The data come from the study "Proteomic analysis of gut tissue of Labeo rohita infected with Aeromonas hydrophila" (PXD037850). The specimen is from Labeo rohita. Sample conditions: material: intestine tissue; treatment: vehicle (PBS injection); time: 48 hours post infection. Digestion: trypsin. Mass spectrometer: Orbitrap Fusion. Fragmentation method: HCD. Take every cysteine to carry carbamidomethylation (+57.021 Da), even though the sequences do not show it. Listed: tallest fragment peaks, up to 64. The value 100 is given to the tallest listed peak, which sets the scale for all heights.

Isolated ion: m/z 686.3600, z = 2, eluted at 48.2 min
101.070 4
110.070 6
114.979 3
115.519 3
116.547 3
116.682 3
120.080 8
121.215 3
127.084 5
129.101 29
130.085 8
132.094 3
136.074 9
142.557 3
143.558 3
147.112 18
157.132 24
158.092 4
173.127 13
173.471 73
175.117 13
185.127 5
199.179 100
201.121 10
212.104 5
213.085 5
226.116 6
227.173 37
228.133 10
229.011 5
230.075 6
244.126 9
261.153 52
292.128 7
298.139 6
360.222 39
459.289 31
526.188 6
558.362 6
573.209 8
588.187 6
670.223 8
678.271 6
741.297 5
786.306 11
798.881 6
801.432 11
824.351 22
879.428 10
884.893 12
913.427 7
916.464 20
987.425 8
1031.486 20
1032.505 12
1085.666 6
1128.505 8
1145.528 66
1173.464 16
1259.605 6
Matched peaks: y1 +K 147.112; y2 +N 261.153; y3 +V 360.222; y4 +V 459.289; y5 +V 558.362; y7 +DQ 801.432; y8 +D 916.464; y9 +D 1031.486; y10 +N 1145.528; b2 +LL 227.173; b8 913.427; y1-H2O 129.101; y1-NH3 130.085; y2-NH3 244.126; y10-NH3 1128.505; a2 199.179; int(LN) 228.133; int(ND) 230.075; immonium Q 101.070
Proposed peptides: {"LLNDDDQVVVNK": 0.99}
Mods: none | Formula: C58H98N16O22 | Theoretical neutral mass: 1370.7042 Da | Explained intensity: 56% | Backbone bonds with an ion: 9 of 11